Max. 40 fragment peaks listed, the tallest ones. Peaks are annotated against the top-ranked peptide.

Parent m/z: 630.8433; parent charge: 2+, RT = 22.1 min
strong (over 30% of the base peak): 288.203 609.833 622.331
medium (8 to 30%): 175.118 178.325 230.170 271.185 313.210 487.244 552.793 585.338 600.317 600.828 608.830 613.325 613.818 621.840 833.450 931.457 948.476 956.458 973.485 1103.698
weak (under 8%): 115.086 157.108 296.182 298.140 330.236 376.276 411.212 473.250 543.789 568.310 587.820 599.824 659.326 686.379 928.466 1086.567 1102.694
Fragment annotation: y1 at 175.118; y2 at 288.203; y5 at 585.338; y6 at 686.379; y7 at 833.450; y8 at 948.476; y9 2+ at 552.793; b2 at 313.210; b8 at 973.485; b8 2+ at 487.244; b9 at 1086.567; b9 2+ at 543.789; y1-H2O at 157.108; y5-NH3 at 568.310; y8-NH3 at 931.457; b2-NH3 at 296.182; b3-NH3 at 411.212; b5-NH3 at 659.326; b8-NH3 at 956.458; p-H2O 2+ at 621.840; p-NH3 2+ at 622.331; internal-PAE at 298.140
Peptide call: RRDFTPAELR, probability 0.99
Molecular formula: C54H89N19O16 | Theoretical neutral mass: 1259.6735 Da | Error: -1.1 ppm | Share of listed intensity explained: 64% | Backbone bonds with an ion: 7 of 9 | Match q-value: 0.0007 | Protein match: Membrane-associated progesterone receptor component 1 (PGRMC1, O00264) | Observed mass: 1259.672 Da

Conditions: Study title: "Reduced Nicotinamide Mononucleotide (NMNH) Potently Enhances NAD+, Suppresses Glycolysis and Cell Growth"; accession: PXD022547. Sample origin: Homo sapiens. Experimental condition: material: cultured cells. Digestion of the proteins employed trypsin. The spectra come from Orbitrap Fusion Lumos, and fragmentation was by HCD.